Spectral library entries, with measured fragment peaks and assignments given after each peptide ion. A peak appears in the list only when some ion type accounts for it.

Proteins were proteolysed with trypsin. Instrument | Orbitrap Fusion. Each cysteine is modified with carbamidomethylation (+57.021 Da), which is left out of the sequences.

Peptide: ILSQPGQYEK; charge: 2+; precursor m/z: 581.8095
84.045 2 imm. E-H2O
84.081 7 imm. K-NH3
86.097 100 imm. L/I
101.071 10 imm. Q
102.055 2 imm. E
129.102 7 y1-H2O
130.086 2 y1-NH3
136.076 5 imm. Y
147.113 8 y1
186.087 2 internal GQ
199.180 49 a2
201.123 7 internal LS
216.098 6 internal SQ
227.175 20 b2
258.144 1 y2-H2O
283.140 9 internal QPG
361.180 2 y6²⁺
439.220 2 y3
446.204 2 internal PGQY
575.245 2 internal PGQYE
624.295 2 y5
721.349 33 y6
936.440 13 y8
Conf.: secure, 98%